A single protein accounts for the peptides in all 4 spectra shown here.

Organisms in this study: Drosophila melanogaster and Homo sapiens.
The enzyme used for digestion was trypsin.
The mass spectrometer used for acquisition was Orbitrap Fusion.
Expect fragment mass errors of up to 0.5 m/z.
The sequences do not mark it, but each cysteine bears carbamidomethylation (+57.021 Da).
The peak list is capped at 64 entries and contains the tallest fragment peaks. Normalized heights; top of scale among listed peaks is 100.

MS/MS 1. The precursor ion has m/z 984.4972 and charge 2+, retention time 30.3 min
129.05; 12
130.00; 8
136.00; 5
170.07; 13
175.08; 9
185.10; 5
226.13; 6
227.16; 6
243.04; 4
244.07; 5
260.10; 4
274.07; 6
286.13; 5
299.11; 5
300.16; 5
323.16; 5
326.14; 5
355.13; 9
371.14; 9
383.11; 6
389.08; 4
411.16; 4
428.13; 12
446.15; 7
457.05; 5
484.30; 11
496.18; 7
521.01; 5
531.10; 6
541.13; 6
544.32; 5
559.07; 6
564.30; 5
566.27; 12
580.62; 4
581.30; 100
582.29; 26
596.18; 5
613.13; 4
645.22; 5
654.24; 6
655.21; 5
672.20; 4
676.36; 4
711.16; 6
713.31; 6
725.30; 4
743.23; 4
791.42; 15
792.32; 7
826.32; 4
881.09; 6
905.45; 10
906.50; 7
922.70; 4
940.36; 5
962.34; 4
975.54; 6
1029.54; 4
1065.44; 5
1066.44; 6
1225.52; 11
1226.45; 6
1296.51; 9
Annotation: y1 at 175.08 | b2-18 at 243.04 | y2 at 274.07 | b3-18 at 371.14 | b3 at 389.08 | b4-18 at 428.13 | b4 at 446.15 | y4 at 484.30 | a5 at 531.10 | b5-18 at 541.13 | b5 at 559.07 | y5-17 at 564.30 | y5 at 581.30 | y5 13C at 582.29 | b6-18 at 654.24 | b6 at 672.20 | y6-18 at 676.36 | b7-18 at 725.30 | b7 at 743.23 | y7 at 791.42 | y7 13C at 792.32 | y8 at 905.45 | y8 13C at 906.50 | precursor-18^2 at 975.54 | y9 at 1065.44 | y10 at 1225.52 | y10 13C at 1226.45 | y11 at 1296.51
Leading candidate: EMQGILACCNPIPPLVR (99%)

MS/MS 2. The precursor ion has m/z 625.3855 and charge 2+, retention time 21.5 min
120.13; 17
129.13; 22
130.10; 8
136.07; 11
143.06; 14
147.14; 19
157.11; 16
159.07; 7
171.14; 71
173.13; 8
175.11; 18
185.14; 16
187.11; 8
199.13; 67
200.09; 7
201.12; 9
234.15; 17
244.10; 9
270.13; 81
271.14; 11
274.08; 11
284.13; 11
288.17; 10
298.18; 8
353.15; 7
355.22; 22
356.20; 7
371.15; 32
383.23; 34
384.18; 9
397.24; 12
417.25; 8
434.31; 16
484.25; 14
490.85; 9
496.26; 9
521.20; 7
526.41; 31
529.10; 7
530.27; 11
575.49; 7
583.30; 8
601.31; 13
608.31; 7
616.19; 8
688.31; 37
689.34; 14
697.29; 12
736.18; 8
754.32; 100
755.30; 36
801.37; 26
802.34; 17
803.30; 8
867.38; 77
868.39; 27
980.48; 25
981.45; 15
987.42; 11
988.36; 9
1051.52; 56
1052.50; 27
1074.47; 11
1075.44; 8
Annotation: y1-18 at 129.13 | y1 at 147.14 | a2 at 171.14 | b2 at 199.13 | y2 at 234.15 | b3 at 270.13 | y3-18 at 353.15 | a4 at 355.22 | y3 at 371.15 | b4 at 383.23 | b4 13C at 384.18 | y8^2 at 434.31 | y4 at 484.25 | y9^2 at 490.85 | b5 at 496.26 | y10^2 at 526.41 | y5 at 583.30 | precursor-18^2 at 616.19 | y6 at 697.29 | y7-18 at 736.18 | y7 at 754.32 | y7 13C at 755.30 | y8 at 867.38 | y8 13C at 868.39 | y9 at 980.48 | y9 13C at 981.45 | y10 at 1051.52 | y10 13C at 1052.50
Leading candidate: VVALIGNVLHSK (99%)

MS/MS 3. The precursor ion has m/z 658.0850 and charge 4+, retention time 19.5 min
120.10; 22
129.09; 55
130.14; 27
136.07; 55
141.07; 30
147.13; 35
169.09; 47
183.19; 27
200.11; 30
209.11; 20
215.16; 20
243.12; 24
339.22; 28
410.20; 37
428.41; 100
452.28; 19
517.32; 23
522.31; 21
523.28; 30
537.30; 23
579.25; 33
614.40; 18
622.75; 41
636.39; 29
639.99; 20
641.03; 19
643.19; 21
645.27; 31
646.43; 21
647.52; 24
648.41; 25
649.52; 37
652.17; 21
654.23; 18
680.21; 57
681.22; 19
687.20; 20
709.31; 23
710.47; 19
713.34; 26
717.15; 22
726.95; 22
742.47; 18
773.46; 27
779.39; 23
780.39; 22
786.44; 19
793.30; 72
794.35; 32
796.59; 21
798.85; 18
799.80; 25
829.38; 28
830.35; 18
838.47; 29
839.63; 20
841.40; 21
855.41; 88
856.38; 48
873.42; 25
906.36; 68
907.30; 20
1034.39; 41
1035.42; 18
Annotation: y1-18 at 129.09 | Y immonium at 136.07 | y1 at 147.13 | a2 at 215.16 | b2 or y2-17 at 243.12 | y7^2 at 428.41 | y4 at 517.32 | b5 at 522.31 | y5 at 645.27 | b13^2 at 713.34 | y21^3 at 796.59 | b15-18^2 at 829.38 | b15^2 or y7-17 at 838.47 | y7 at 855.41 | y7 13C at 856.38
Leading candidate: LEAHAIGKEDDDMYSVPLKEQLK (99%)

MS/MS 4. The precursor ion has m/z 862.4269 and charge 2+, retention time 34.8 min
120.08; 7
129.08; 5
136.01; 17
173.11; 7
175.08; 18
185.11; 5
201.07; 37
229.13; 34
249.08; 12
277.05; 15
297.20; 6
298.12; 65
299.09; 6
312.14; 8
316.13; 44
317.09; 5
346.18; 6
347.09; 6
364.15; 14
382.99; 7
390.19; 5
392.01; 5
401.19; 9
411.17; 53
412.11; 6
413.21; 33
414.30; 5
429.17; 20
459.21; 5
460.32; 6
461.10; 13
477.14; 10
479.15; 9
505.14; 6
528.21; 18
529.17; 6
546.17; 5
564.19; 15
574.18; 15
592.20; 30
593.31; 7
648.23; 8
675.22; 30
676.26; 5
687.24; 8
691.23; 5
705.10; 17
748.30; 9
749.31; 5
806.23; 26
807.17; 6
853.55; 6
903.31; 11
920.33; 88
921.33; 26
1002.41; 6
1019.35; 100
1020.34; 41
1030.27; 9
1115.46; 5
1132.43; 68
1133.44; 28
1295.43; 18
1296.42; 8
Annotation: F immonium at 120.08 | Y immonium at 136.01 | y1 at 175.08 | a2 at 201.07 | b2 at 229.13 | b3-18 at 298.12 | y2 at 312.14 | b3 at 316.13 | a4 at 401.19 | b4-18 at 411.17 | y3 at 413.21 | y3 13C at 414.30 | b4 at 429.17 | y7^2 at 461.10 | y4 at 528.21 | y4 13C at 529.17 | a5 at 564.19 | b5-18 at 574.18 | b5 at 592.20 | b5 13C at 593.31 | y10^2 at 648.23 | y5 at 675.22 | y5 13C at 676.26 | b6-18 at 687.24 | y12^2 at 748.30 | y6 at 806.23 | y6 13C at 807.17 | precursor-18^2 at 853.55 | y7-17 at 903.31 | y7 at 920.33 | y7 13C at 921.33 | y8-17 at 1002.41 | y8 at 1019.35 | y8 13C at 1020.34 | y9-17 at 1115.46 | y9 at 1132.43 | y9 13C at 1133.44 | y10 at 1295.43 | y10 13C at 1296.42
Leading candidate: DLSLYIVNMFDTHR (99%)

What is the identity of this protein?
Exosome complex component 10 homolog (Rrp6, Q9VFF3, Drosophila melanogaster).

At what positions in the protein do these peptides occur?
VVALIGNVLHSK (78-89), DLSLYIVNMFDTHR (361-374), EMQGILACCNPIPPLVR (529-545), LEAHAIGKEDDDMYSVPLKEQLK (712-734).

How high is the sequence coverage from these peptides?
66 out of 900 residues (7%).